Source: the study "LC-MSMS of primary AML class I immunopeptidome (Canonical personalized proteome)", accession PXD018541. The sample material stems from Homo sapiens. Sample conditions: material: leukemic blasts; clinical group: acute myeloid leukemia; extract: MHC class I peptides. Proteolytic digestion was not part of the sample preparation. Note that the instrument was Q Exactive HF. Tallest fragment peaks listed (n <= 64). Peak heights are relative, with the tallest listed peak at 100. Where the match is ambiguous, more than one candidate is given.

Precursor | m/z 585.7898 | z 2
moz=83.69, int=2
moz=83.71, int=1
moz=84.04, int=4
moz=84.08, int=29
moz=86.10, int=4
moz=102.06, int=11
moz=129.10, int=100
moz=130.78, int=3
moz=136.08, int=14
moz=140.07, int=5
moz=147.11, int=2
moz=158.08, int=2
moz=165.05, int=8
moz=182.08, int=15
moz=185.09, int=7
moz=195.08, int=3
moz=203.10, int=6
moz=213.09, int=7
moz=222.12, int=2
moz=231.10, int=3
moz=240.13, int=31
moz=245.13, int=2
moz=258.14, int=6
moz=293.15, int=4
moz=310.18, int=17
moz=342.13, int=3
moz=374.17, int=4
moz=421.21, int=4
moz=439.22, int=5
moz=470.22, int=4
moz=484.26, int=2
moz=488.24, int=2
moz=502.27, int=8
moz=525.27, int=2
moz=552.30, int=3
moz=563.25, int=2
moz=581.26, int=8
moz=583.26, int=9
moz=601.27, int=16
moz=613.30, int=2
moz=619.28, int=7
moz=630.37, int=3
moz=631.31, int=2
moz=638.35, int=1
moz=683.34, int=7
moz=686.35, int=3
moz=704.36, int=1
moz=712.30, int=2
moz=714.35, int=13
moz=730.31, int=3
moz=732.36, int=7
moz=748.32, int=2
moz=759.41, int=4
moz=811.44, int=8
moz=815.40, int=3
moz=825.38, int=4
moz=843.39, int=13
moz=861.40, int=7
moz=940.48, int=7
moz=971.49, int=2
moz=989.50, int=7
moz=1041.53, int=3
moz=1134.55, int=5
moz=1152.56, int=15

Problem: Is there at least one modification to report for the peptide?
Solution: The answer is no.

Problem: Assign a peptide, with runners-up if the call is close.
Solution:
#1 ETEKMIEKY (confidence 99%)

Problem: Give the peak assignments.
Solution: {"84.04": "E-H2O immonium", "84.08": "K-NH3 immonium", "86.10": "L/I immonium", "102.06": "a1", "136.08": "Y immonium", "182.08": "y1", "203.10": "a2", "213.09": "b2-H2O", "231.10": "b2", "240.13": "EK-H2O internal", "245.13": "MI internal", "258.14": "EK internal", "293.15": "y2-NH3", "310.18": "y2", "342.13": "b3-H2O", "374.17": "MIE internal", "421.21": "y3-H2O", "439.22": "y3", "470.22": "b4-H2O", "488.24": "b4", "502.27": "EKMI internal", "552.30": "y4", "601.27": "b5-H2O", "619.28": "b5", "683.34": "y5", "704.36": "a6", "714.35": "b6-H2O", "732.36": "b6", "811.44": "y6", "843.39": "b7-H2O", "861.40": "b7", "940.48": "y7", "971.49": "b8-H2O", "989.50": "b8", "1041.53": "y8"}